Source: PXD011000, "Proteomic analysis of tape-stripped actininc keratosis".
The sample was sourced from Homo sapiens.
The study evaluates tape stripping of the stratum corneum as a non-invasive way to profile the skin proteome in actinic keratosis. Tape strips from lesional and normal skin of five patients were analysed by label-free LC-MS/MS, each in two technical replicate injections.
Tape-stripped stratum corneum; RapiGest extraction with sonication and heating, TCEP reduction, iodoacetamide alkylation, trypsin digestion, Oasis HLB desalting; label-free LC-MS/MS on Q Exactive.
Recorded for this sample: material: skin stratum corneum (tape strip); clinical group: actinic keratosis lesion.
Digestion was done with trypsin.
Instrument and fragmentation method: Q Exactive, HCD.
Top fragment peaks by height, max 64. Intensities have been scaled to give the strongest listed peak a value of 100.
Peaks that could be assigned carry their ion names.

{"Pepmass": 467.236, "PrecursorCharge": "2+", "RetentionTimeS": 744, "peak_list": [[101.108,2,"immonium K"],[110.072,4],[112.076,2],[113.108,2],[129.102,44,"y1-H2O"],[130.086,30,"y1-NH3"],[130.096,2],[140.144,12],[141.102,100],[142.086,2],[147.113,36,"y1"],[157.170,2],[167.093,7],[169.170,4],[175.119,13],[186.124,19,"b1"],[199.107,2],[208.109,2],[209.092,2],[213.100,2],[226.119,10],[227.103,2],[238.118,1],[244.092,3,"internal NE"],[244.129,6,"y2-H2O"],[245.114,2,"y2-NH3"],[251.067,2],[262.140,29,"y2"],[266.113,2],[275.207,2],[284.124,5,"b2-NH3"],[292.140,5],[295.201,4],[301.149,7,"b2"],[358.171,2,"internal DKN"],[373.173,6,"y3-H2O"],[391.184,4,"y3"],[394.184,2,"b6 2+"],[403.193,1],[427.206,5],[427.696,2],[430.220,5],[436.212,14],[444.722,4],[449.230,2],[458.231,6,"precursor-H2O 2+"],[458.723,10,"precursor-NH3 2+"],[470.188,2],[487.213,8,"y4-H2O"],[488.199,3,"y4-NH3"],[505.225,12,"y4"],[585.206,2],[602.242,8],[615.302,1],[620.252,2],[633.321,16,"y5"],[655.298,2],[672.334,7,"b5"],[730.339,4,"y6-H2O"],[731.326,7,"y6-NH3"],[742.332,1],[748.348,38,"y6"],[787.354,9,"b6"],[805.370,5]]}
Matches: {"[+57.0215]-KDKNEDK": "favoured, 70%"}
Observed mass: 932.457 Da